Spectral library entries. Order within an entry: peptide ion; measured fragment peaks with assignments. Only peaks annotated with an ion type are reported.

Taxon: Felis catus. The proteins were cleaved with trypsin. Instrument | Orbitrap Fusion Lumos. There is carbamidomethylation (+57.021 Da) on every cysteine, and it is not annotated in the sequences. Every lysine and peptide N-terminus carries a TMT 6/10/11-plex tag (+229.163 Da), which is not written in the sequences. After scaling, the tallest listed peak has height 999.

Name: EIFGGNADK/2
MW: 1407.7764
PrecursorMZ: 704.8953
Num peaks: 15
230.170 999 intact tag
331.218 196 a1
359.213 259 b1
376.276 581 y1
444.302 215 a2
472.297 152 b2
491.304 91 y2
619.364 155 b3
676.386 109 b4
733.408 77 b5
790.424 110 y6
920.467 102 y7-17
937.498 257 y7
1033.524 272 b8
1050.579 122 y8
Certainty: almost certain

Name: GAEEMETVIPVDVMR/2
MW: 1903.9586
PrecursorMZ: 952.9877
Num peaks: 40
158.092 51 y1-17
175.118 439 y1
230.169 360 intact tag
259.196 47 a1
287.190 157 b1
289.132 80 y2-17
306.158 89 y2
312.154 282 internal-PVD
330.233 135 a2
358.227 166 b2
388.200 55 y3-17
405.226 999 y3
411.222 165 internal-PVDV
459.275 151 a3
487.270 292 b3
520.252 62 y4
588.316 142 a4
616.312 542 b4
699.347 143 y6-17
716.373 617 y6
747.352 250 b5
829.457 185 y7
848.397 84 a6
876.393 382 b6
928.523 116 y8
943.976 262 parent-18^2
949.442 89 a7
959.428 306 b7-18
977.439 715 b7
1029.572 251 y9
1048.512 98 a8
1058.500 237 b8-18
1076.507 675 b8
1158.610 133 y10
1189.591 582 b9
1289.651 237 y11
1400.680 55 y12-18
1418.693 183 y12
1500.741 87 b12
1547.739 146 y13
Certainty: almost certain

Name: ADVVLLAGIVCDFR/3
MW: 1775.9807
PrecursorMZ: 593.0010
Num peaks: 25
120.080 80 immonium F
175.118 96 y1
227.175 32 internal-LL
230.170 133 intact tag
242.149 74 internal-LAG
305.160 45 y2-17
322.187 484 y2
375.134 32 internal-VCD
416.233 149 b2
437.213 52 y3
487.306 37 a3
515.302 389 b3
580.217 51 y4-17
586.376 48 a4
597.245 179 y4
614.370 999 b4
696.312 347 y5
727.454 962 b5
809.394 89 y6
840.537 138 b6
866.417 600 y7
911.576 50 b7
937.453 440 y8
968.594 137 b8
1050.537 102 y9
Certainty: almost certain

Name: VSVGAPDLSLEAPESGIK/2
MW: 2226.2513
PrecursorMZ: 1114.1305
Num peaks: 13
230.169 617 intact tag
329.238 626 b1
376.274 553 y1
416.270 599 b2
487.342 285 a3
515.339 287 b3
572.354 390 b4
615.398 300 y4-18
643.395 999 b5
855.472 478 b7
859.506 859 y6
930.543 546 y7
1297.715 293 b11
Certainty: almost certain

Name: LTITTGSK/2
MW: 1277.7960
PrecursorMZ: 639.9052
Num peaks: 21
230.169 999 intact tag
315.258 251 a1
343.253 394 b1
376.275 389 y1
444.301 388 b2
463.307 95 y2
520.328 248 y3
529.387 43 a3
539.373 51 b3-18
557.385 219 b3
621.375 303 y4
630.897 153 parent-18^2
658.431 196 b4
722.422 582 y5
741.468 48 b5-18
759.480 74 b5
816.499 70 b6
835.507 213 y6
903.530 49 b7
918.541 44 y7-18
936.554 584 y7
Certainty: almost certain

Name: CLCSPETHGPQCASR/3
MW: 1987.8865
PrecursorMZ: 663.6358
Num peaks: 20
110.071 583 immonium H
175.118 170 y1
230.169 687 intact tag
390.199 88 b1
456.709 192 y8^2
503.284 163 b2
620.279 79 y11^2
636.288 103 b9^2
718.329 388 y6
732.334 116 b4-18
750.346 495 b4
775.349 999 y7
912.405 212 y8
948.439 95 a6
976.440 277 b6
1013.451 96 y9
1049.496 86 a7
1059.478 152 b7-18
1077.485 325 b7
1239.547 88 y11
Certainty: almost certain